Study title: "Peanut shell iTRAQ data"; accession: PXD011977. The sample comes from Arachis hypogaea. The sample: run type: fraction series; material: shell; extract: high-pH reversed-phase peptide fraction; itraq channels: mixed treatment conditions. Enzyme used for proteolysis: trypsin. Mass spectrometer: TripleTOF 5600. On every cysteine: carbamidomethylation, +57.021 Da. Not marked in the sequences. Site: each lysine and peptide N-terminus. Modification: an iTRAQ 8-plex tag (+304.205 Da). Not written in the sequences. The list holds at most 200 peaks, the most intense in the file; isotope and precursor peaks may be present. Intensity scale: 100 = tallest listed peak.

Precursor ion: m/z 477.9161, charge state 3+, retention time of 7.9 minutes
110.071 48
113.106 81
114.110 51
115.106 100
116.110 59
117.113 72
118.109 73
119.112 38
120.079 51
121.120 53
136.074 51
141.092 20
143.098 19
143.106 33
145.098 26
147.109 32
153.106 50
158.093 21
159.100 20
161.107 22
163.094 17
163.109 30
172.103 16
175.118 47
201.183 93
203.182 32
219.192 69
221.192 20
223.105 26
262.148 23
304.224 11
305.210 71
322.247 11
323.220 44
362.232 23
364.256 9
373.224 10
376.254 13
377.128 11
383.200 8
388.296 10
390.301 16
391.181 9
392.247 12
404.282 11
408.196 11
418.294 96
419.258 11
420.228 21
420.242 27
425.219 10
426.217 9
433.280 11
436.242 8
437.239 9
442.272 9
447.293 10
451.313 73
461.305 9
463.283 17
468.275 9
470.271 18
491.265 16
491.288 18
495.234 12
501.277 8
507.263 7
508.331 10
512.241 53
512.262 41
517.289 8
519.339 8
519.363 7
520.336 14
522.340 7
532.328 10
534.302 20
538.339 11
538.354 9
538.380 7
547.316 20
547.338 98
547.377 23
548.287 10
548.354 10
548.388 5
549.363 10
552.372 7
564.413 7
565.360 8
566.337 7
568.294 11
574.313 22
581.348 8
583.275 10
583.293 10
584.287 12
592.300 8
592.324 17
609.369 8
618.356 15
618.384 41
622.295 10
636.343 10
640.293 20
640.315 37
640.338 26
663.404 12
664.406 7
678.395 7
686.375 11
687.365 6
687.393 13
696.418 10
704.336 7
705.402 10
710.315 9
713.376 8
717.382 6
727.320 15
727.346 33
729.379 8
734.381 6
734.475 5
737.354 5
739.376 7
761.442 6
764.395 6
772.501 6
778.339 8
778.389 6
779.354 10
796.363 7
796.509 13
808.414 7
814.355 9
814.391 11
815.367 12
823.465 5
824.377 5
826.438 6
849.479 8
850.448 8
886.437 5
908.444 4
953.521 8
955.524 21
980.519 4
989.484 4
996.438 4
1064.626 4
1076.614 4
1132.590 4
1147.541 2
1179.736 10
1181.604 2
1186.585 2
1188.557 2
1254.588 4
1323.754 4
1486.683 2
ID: LEASSGASYSR, 0.99
Mods: only the fixed ones
Monoisotopic mass: 1430.7308 Da
Precursor mass error: -3.0 ppm
Explained intensity: 39%
Bond coverage: 10 of 10
Fragment matches: 113.106: reporter ion | 114.110: reporter ion | 115.106: reporter ion | 116.110: reporter ion | 117.113: reporter ion | 118.109: reporter ion | 119.112: reporter ion | 121.120: reporter ion | 136.074: immonium Y | 158.093: y1-NH3 | 175.118: y1 | 262.148: y2 | 305.210: whole tag | 390.301: a1 | 418.294: b1 | 425.219: y3 | 512.241: y4 | 519.339: a2 | 547.338: b2 | 583.275: y5 | 618.384: b3 | 622.295: y6-H2O | 640.315: y6 | 687.393: b4-H2O | 705.402: b4 | 710.315: y7-NH3 | 727.346: y7 | 796.363: y8-H2O | 814.355: y8 | 996.438: y10-H2O